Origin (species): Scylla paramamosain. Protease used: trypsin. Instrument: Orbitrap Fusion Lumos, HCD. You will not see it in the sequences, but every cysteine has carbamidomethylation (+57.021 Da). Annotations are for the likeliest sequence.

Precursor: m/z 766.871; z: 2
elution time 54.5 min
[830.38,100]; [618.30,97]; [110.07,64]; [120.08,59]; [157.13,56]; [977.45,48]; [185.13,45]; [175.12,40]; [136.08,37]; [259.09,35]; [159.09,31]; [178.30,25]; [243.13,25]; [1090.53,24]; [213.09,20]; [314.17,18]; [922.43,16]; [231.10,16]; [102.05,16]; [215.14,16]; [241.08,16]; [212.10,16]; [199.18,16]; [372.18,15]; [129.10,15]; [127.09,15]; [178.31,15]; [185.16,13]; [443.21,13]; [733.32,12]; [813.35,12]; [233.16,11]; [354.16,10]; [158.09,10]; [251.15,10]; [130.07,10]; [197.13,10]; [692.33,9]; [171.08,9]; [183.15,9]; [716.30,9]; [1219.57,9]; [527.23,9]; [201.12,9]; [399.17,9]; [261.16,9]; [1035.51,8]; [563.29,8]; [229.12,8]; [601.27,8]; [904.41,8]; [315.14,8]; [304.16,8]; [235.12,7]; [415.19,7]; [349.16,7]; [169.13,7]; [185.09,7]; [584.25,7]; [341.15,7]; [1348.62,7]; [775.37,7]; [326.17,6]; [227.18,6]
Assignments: 102.05 (imm. E), 120.08 (imm. F), 157.13 (a2), 158.09 (y1-NH3), 159.09 (imm. W), 175.12 (y1), 185.09 (internal PD-CO), 185.13 (b2), 213.09 (internal PD), 215.14 (internal LE-CO), 231.10 (internal EE-CO), 233.16 (internal LF-CO), 241.08 (internal EE-H2O), 243.13 (internal LE), 259.09 (internal EE), 261.16 (internal LF), 304.16 (y2), 314.17 (b3), 315.14 (internal WQ), 354.16 (internal LEE-H2O), 372.18 (internal LEE), 399.17 (internal PDW), 415.19 (y3-NH3), 443.21 (b4), 527.23 (internal PDWQ), 601.27 (y4-NH3), 618.30 (y4), 716.30 (y5-NH3), 733.32 (y5), 813.35 (y6-NH3), 830.38 (y6), 977.45 (y7), 1090.53 (y8), 1219.57 (y9), 1348.62 (y10)
Sequence: ALEELFPDWQER 99%
Mods: none | Theoretical neutral mass: 1531.7307 Da | Cleavages seen: 9 of 11 | Protein: Electron transfer flavoprotein-ubiquinone oxidoreductase (O3P69_019131, A0AAW0SVH7)